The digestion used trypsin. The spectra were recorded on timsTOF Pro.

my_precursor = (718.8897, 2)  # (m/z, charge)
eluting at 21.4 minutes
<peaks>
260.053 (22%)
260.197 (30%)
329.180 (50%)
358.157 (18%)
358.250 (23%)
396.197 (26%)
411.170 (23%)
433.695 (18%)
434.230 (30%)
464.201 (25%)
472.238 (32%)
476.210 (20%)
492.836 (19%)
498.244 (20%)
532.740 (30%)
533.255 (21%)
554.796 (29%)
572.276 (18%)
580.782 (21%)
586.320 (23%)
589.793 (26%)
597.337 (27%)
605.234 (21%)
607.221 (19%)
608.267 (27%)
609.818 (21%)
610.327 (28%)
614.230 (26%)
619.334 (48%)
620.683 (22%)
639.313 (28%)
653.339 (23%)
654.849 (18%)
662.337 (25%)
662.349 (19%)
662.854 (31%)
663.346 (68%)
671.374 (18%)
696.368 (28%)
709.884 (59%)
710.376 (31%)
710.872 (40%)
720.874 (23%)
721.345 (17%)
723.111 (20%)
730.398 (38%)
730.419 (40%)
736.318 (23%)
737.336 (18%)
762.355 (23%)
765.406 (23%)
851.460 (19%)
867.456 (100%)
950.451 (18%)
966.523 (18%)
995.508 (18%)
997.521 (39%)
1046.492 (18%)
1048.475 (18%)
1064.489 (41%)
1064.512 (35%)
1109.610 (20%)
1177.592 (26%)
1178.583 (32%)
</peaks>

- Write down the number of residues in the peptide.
  It contains 12 residues.

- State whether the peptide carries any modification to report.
  None to report.

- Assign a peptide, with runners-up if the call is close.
  ISQLQHENNILK
P(correct): 99%
Other contenders: none found

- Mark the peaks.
  867.456 y7; 709.884 p-H2O 2+; 329.180 b3; 730.419 y6; 710.872 p-NH3 2+ iso1; 1064.512 b9; 710.376 p-NH3 2+; 260.197 y2; 434.230 y7 2+; 554.796 y9 2+; 610.327 y10-NH3 2+; 1177.592 b10; 653.339 y11-H2O 2+; 580.782 b10-NH3 2+; 609.818 y10-H2O 2+; 662.349 y11 2+; 950.451 b8; 1046.492 b9-H2O; 995.508 y8

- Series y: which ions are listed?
  y2, y6, y7, y8, y9 and y11.

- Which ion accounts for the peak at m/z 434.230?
  At m/z 434.230: y7 2+, corresponding to the last 7 residues (HENNILK), charge 2+.

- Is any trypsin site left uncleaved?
  Missed sites: 0.

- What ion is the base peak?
  That's y7 at m/z 867.456, in other words the last 7 residues (HENNILK), charge 1+.